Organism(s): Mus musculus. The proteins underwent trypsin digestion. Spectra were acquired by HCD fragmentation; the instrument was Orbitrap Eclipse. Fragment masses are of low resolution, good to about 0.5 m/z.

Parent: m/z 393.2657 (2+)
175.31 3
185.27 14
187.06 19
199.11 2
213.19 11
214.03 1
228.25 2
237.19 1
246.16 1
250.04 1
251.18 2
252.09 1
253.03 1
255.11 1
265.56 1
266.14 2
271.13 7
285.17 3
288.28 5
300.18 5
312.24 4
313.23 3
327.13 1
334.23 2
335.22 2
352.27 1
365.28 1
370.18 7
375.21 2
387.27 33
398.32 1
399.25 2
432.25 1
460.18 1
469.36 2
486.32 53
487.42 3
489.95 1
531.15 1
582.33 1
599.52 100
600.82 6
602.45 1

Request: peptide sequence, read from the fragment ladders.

The precursor's neutral mass is 784.517 Da, given m/z 393.2657 and charge 2+.

y ions: C-terminus first, starting mass water plus a proton (19.018):
y1 175.31: +156.29 = R
y2 288.28: +112.97 = L/I
y3 387.27: +98.99 = V
y4 486.32: +99.05 = V
y5 599.52: +113.20 = L/I
The whole peptide (MH+) lies 186.00 above the last y ion, matching a mass that would fit W, or A + D, or E + G, or S + V

We read the b series from the N-terminus, starting from a proton (1.007):
b(n) 187.06: +186.05 = a mass that would fit W, or A + D, or E + G, or S + V
b(n) 300.18: +113.12 = L/I

The steps fix <gap 186.05>LVVLR, where a mass stands for residues that they leave open. L = Leu or Ile.

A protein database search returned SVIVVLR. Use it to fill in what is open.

Gap 186.05 -> SV (186.100)
Calculated mass 784.517 Da; observed 784.517 Da.

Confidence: secure, 99%
What each peak is: 175.31 -> y1 | 185.27 -> y3-H2O++ | 187.06 -> b2 | 271.13 -> y2-NH3 | 288.28 -> y2 | 300.18 -> b3 | 370.18 -> y3-NH3 | 387.27 -> y3 | 486.32 -> y4 | 487.42 -> y4 isotope | 599.52 -> y5